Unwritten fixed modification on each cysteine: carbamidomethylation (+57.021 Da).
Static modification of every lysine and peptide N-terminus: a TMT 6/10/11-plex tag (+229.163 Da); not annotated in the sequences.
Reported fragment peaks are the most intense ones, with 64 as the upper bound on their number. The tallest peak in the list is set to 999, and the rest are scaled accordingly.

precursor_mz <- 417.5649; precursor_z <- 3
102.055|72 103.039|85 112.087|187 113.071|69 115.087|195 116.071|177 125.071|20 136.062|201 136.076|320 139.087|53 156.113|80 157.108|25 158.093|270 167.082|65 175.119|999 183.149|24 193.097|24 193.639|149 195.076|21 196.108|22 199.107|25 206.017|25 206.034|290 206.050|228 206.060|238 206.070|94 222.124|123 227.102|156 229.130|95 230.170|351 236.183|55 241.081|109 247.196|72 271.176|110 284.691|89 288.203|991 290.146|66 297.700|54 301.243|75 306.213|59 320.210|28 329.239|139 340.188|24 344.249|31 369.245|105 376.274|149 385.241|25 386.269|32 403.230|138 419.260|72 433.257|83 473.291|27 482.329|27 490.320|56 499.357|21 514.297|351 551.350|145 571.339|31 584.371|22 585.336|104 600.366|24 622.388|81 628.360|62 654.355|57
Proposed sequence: RLS(ph)APELR - 99%
PTMs: phosphorylation on S3 | Formula: C48[13C]4H93N15[15N]O17P | Calculated monoisotopic mass: 1249.6747 Da | Precursor mass error: -1.4 ppm | Cleavages seen: 6 of 7 | Protein's organism: Homo sapiens | Observed mass: 1249.673 Da
Interpreted peaks: 175.119 is y1; 288.203 is y2; 230.170 is intact tag; 514.297 is y4; 158.093 is y1-NH3; 112.087 is Imm-R-NH3; 227.102 is int. PE; 193.639 is b1^2; 271.176 is y2-NH3; 585.336 is y5; 284.691 is b3-H3PO4^2; 433.257 is b6-H3PO4^2; 102.055 is Imm-E; 654.355 is y6-H3PO4; 386.269 is b1; 320.210 is b4-H3PO4^2; 482.329 is b2-NH3; 199.107 is int. PE-CO; 157.108 is y1-H2O; 340.188 is int. PEL; 499.357 is b2

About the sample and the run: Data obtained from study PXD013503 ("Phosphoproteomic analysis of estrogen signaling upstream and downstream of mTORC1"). Derived from Homo sapiens. Measurements were performed with Q Exactive as the instrument.